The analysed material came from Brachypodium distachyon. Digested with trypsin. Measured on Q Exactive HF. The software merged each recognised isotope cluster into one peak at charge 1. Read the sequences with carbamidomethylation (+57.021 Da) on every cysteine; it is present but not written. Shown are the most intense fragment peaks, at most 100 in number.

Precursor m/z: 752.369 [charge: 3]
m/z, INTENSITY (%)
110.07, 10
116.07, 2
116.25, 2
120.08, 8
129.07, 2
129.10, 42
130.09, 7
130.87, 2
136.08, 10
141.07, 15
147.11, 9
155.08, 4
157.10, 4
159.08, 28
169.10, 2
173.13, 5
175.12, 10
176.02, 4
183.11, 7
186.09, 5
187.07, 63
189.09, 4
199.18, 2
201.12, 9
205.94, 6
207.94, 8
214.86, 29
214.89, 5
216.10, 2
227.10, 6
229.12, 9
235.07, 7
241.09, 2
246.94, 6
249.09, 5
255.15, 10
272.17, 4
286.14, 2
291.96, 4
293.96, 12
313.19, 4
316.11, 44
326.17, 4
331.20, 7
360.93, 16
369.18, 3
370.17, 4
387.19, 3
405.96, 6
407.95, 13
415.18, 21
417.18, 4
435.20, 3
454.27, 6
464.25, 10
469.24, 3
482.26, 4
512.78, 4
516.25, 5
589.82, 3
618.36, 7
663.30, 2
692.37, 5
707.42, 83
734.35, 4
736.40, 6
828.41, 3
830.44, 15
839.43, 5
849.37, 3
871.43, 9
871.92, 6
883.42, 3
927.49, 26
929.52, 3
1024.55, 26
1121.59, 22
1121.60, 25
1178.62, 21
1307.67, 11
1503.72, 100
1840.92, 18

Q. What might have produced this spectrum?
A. GEEVVSM[Oxidation]TVEGPPPPDESRVK (99%)

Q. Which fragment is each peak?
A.
129.10 y1-H2O
130.09 y1-NH3
147.11 y1
159.08 a2
187.07 b2
286.14 int VEG
316.11 b3
387.19 a4
415.18 b4
464.25 y8++
512.78 y9++
589.82 y11++
618.36 y5
830.44 y7
839.43 y16-CH4SO++
849.37 b8
871.43 y16++
927.49 y8
1024.55 y9
1121.59 y10
1178.62 y11
1307.67 y12
1840.92 y17

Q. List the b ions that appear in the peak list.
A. b2, b3, b4 and b8.

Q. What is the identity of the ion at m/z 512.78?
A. The peak at m/z 512.78 is assigned to y9++, which represents the last 9 residues (PPPDESRVK), charge 2+.